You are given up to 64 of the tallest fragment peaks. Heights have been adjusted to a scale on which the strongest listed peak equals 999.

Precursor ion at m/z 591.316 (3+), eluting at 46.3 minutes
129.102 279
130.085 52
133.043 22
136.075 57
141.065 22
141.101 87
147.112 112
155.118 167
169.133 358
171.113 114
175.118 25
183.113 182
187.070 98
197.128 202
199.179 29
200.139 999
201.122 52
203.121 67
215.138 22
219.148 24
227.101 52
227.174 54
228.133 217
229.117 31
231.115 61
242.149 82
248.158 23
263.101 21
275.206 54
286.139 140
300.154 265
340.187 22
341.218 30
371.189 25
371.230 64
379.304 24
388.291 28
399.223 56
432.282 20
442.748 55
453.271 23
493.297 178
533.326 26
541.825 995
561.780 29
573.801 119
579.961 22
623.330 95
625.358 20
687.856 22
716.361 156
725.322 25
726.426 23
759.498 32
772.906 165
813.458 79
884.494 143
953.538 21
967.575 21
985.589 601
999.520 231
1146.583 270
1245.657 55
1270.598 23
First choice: NILGEVFDASNSHLKK
Chance of being right: 0.99
PTMs: none; Molecular formula: C78H126N22O25; Calculated monoisotopic mass: 1770.9264 Da; Explained intensity: 48%; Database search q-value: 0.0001; Protein match: DnaK family protein (TGGT1_219310, S7V1R0); Species: Toxoplasma gondii; Order taken from the database: N1-I2, N11-H13
Fragment matches: {"y1-H2O": 129.102, "y1-NH3": 130.085, "y1": 147.112, "a2": 200.139, "b2": 228.133, "y2": 275.206, "int(GEV)": 286.139, "int(LGE)": 300.154, "b3": 341.218, "y3": 388.291, "int(LGEV)": 399.223, "y8++": 442.748, "y10++": 573.801, "y11++": 623.330, "y12++": 687.856, "y13++": 716.361, "y6": 726.426, "y14++": 772.906, "y7": 813.458, "y8": 884.494, "y9": 999.520, "y10": 1146.583, "y11": 1245.657}

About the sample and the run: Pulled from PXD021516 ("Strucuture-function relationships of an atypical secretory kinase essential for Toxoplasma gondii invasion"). organism=Toxoplasma gondii GT1. Proteolytic enzyme: trypsin. Spectra were acquired on Q Exactive Plus.